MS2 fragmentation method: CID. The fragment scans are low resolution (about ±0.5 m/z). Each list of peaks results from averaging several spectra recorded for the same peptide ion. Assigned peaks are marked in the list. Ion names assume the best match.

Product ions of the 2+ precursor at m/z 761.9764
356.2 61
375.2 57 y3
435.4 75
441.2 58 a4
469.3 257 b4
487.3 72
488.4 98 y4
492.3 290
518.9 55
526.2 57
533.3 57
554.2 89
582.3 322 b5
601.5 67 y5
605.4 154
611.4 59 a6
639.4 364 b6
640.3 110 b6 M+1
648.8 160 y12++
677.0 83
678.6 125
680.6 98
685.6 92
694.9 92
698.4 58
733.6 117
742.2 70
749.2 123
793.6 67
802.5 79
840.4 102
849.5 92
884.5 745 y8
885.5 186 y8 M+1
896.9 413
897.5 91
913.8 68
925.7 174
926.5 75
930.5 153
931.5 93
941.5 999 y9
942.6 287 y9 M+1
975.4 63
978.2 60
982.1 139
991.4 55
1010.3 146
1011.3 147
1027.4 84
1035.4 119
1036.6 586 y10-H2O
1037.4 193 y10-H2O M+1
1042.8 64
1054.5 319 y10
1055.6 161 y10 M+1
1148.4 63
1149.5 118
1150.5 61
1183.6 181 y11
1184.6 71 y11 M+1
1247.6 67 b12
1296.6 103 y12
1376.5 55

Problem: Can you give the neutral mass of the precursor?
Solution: (m/z − 1.00728) × 2 = 1521.938 Da.

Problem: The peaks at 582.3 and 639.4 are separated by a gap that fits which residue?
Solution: The interval measures 57.1 and matches glycine (G), residue mass 57.0.

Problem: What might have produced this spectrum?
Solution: IIIELGPSVIIVEK
How sure: 99%

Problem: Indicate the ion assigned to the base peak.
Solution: For m/z 941.5, the assignment is y9: the last 9 residues (GPSVIIVEK), charge 1+.

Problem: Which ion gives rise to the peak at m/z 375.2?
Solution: Peak at m/z 375.2, assigned y3: the last 3 residues (VEK), charge 1+.

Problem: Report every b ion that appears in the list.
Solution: b4, b5, b6 and b12.